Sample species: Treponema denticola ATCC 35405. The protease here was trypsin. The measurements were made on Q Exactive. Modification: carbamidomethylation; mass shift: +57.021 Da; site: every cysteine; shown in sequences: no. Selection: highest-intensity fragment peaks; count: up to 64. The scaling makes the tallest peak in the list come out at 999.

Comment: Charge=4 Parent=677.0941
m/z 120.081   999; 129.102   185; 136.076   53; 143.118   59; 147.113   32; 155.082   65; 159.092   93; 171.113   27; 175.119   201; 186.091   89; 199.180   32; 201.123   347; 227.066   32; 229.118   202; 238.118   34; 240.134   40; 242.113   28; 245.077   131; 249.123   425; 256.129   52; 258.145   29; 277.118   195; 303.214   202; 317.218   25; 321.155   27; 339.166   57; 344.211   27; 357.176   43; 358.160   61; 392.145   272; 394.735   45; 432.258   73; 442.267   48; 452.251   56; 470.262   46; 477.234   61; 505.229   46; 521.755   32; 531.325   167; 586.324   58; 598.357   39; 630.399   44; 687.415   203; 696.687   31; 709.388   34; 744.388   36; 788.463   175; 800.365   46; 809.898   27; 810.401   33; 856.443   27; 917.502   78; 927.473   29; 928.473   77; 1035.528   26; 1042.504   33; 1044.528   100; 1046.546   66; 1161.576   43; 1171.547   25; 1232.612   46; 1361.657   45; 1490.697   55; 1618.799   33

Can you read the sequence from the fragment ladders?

Given a precursor m/z of 677.0941 and a charge of 4+, the neutral mass equals 2704.347 Da.

y ions, from the C-terminus, starting at water plus a proton (19.018):
y1 175.119: +156.101 = R
y2 303.214: +128.095 = K
y3 432.258: +129.044 = E
y4 531.325: +99.067 = V
y5 630.399: +99.074 = V
y6 687.415: +57.016 = G
y7 788.463: +101.048 = T
y8 917.502: +129.039 = E
y9 1046.546: +129.044 = E
y10 1161.576: +115.030 = D
y11 1232.612: +71.036 = A
y12 1361.657: +129.045 = E
y13 1490.697: +129.040 = E
y14 1618.799: +128.102 = K
From the final y ion to the whole peptide (MH+): 1086.56 = an unassigned stretch

For the b series, read from the N-terminus and start from a proton (1.007):
b2 277.118: +276.111 = a gap (could be E + F, in either order)
b3 392.145: +115.027 = D
b4 505.229: +113.084 = L/I

The complement of y 1618.799 lies 582.33 from b 505.229: an unassigned stretch

Together the steps give [276.111 Da]DL[582.33 Da]KEEADEETGVVEKR, with each open stretch written as its mass. Leu and Ile weigh the same, so both are written L.

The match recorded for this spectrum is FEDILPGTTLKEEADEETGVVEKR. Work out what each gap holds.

276.111 = FE (calculated 276.111)
582.33 = LPGTTL (calculated 582.338)
The whole peptide comes to 2704.344 Da, against 2704.347 measured.

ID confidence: very strong, 99%
Assigned peaks: immonium F 120.081, PG internal 155.082, y1+ 175.119, DI-CO internal 201.123, ED-H2O internal 227.066, DI internal 229.118, PGT-H2O internal 238.118, KE-H2O internal 240.134, ED internal 245.077, a2+ 249.123, PGT internal 256.129, KE internal 258.145, b2+ 277.118, y2+ 303.214, y6++ 344.211, PGTT internal 357.176, EDI internal 358.160, b3+ 392.145, y7++ 394.735, y3+ 432.258, PGTTL internal 470.262, a4+ 477.234, b4+ 505.229, y4+ 531.325, PGTTLK internal 598.357, y5+ 630.399, y6+ 687.415, y19+++ 696.687, y7+ 788.463, y14++ 809.898, y14++ isotope 810.401, y8+ 917.502, y19-H2O++ 1035.528, y19++ 1044.528, y9+ 1046.546, y10+ 1161.576, y11+ 1232.612, y12+ 1361.657, y13+ 1490.697, y14+ 1618.799